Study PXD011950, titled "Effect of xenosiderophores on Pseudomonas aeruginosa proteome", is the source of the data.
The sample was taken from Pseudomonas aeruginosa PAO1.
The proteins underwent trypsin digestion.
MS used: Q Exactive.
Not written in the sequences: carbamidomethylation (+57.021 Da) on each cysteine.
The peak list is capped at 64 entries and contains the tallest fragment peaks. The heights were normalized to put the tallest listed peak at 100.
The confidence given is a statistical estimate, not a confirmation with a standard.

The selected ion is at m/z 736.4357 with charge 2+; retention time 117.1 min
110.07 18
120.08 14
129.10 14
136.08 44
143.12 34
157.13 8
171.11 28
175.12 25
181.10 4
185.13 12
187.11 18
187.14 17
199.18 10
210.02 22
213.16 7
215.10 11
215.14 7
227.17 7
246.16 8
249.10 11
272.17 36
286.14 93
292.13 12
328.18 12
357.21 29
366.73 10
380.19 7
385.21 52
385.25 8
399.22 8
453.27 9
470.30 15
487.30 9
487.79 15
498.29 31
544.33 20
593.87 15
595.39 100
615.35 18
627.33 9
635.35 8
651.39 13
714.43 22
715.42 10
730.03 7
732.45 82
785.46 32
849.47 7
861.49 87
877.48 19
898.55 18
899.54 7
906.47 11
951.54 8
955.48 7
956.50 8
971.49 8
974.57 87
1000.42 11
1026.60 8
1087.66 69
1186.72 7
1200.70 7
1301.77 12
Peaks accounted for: y1 +R at 175.12 | y2 +P at 272.17 | y3 +L at 385.25 | y5 +PL at 595.39 | y6 +H at 732.45 | y6^2+ at 366.73 | y7 +E at 861.49 | y8 +I at 974.57 | y8^2+ at 487.79 | y9 +L at 1087.66 | y9^2+ at 544.33 | y10^2+ +V at 593.87 | y11 +D at 1301.77 | y11^2+ at 651.39 | b2 +GI at 171.11 | b3 +D at 286.14 | b4 +V at 385.21 | b5 +L at 498.29 | b8 +IEH at 877.48 | b11 +PLL at 1200.70 | y6-NH3 at 715.42 | a2 at 143.12 | a4 at 357.21 | a5 at 470.30 | a8 at 849.47 | internal-DV-CO at 187.11 | internal-LI-CO at 199.18 | internal-VL at 213.16 | internal-DV at 215.10 | internal-LI at 227.17 | internal-IDV at 328.18 | internal-IEH at 380.19 | immonium H at 110.07
Peptide: GIDVLIEHPLLPR
Match confidence: 0.99
Theoretical neutral mass: 1470.8558 Da; Matched intensity: 72%; Bond coverage: 10 of 12; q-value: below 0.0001; Protein match: Pyochelin biosynthetic protein PchG (pchG, Q9HWG5); Position in protein: 90-102; Taxon: Pseudomonas aeruginosa